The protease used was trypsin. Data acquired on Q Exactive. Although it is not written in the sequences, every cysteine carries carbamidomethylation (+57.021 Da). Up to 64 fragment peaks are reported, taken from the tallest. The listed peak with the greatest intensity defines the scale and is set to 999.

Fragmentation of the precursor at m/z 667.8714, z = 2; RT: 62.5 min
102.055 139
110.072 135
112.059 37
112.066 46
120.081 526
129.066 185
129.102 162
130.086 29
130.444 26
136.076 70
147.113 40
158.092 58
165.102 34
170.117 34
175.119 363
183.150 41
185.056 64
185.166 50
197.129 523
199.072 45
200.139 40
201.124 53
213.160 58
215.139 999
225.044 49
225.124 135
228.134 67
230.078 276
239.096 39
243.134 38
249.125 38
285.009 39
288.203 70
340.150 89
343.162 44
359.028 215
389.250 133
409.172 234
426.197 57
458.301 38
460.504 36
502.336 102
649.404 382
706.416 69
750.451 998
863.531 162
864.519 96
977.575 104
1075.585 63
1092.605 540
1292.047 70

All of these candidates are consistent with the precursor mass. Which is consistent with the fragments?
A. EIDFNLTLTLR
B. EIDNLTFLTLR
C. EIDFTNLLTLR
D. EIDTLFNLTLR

The peptide is EIDNLTFLTLR (B). Match counts for b and y ions: 7 for A, 10 for B, 7 for C and 7 for D.

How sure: confident
Labelled peaks:
102.055  a1
120.081  F immonium
158.092  y1-NH3
175.119  y1
200.139  internal NL-CO
215.139  a2
225.124  b2-H2O
228.134  internal NL
230.078  internal DN
243.134  b2
249.125  internal TF
288.203  y2
340.150  b3-H2O
343.162  internal IDN
389.250  y3
502.336  y4
649.404  y5
750.451  y6
863.531  y7
977.575  y8
1075.585  y9-NH3
1092.605  y9